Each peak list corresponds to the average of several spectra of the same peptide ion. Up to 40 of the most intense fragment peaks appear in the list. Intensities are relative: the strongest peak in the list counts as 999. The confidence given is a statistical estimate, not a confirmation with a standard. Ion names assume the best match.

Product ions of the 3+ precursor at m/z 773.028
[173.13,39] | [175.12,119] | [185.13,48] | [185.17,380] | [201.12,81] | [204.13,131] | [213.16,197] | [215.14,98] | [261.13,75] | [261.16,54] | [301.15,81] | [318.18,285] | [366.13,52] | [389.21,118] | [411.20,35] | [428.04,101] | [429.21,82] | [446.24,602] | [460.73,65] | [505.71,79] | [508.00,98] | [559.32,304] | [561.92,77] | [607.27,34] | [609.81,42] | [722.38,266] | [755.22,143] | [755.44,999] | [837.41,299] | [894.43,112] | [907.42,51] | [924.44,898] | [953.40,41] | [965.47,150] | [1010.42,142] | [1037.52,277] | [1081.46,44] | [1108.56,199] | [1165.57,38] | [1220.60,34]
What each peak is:
- y2 +GK, 204.13
- y3 +N, 318.18
- y4 +A, 389.21
- y5 +G, 446.24
- y6 +L, 559.32
- y7 +Y, 722.38
- y8 +D, 837.41
- y9 +S, 924.44
- y10 +I, 1037.52
- y11 +A, 1108.56
- b2 +VI, 213.16
- b9, 953.40
- b10 +G, 1010.42
- b11 +A, 1081.46
- y3-NH3, 301.15
- y5-NH3, 429.21
- y9-NH3, 907.42
- y12-H2O^2, 609.81
- a2, 185.17
- int IS-CO, 173.13
- int AI, 185.13
- int IS, 201.12
- int SDY, 366.13
Peptide candidates:
- VIGT(+79.97)ATSENGAQAISDYLGANGK (prob. 0.35)
- VIGTATS(+79.97)ENGAQAISDYLGANGK (prob. 0.35)
- VIGTAT(+79.97)SENGAQAISDYLGANGK (prob. 0.30)
Too few site-determining ions to place the modification firmly.
Protein: 3-oxoacyl-[acyl-carrier-protein] reductase FabG (fabG, P0AEK2)
Species: Escherichia coli

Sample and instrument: Source organism: Escherichia coli. Fragmentation was done with HCD.